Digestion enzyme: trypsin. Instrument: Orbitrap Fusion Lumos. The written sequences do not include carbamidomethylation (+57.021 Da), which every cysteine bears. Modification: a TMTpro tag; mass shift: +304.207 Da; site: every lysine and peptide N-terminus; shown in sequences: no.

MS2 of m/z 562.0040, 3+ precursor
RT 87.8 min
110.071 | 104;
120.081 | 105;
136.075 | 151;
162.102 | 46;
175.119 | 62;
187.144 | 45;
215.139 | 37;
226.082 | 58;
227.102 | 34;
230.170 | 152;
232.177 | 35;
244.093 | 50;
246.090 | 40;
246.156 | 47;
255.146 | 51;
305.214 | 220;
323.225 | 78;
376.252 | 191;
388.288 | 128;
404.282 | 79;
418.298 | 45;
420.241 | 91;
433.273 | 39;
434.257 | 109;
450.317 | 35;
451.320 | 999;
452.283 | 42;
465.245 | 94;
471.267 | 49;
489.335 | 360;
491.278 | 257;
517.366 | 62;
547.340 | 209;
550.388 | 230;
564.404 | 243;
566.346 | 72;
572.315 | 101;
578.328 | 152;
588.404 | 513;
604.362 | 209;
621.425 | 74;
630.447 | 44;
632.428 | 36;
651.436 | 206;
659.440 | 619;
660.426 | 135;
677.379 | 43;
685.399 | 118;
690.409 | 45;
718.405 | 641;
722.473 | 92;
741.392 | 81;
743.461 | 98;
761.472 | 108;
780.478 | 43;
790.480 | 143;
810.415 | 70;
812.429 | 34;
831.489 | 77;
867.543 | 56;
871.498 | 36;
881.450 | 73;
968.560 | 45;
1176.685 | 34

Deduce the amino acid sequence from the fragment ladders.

For precursor m/z 562.0040 and charge 3+: neutral mass 1682.990 Da.

Stepping through the y ions from the C-terminus, beginning from water plus a proton (19.018):
y1 451.320: +432.302 = K(+304.21)
y2 564.404: +113.084 = L/I
y3 651.436: +87.032 = S
y4 780.478: +129.042 = E
Between the last y ion and the whole peptide (MH+): 903.52 = an open gap

The b-ion series, read from the N-terminus, with a start of 1.007 (one proton):
b1 376.252: +375.245 = A with the terminal +304.21
b2 489.335: +113.083 = L/I
b3 588.404: +99.069 = V
b4 659.440: +71.036 = A
b5 790.480: +131.040 = M

Joining the ladders at b 790.480 and y 780.478: 114.05 = N

The spectrum matches ALVAMNESLK, whose calculated mass is 1682.989 Da. Caveat: nothing in these steps tells L from I.

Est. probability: 0.99
Ions assigned:
305.214  whole tag
376.252  b1
451.320  y1
489.335  b2
564.404  y2
588.404  b3
651.436  y3
659.440  b4
780.478  y4
790.480  b5
Probable second peptide in the scan: DALNIETAVK (3+, m/z 561.34): b2 491.278, y2 550.388, b3 604.362, y3 621.425, b4 718.405, y4 722.473, b5 831.489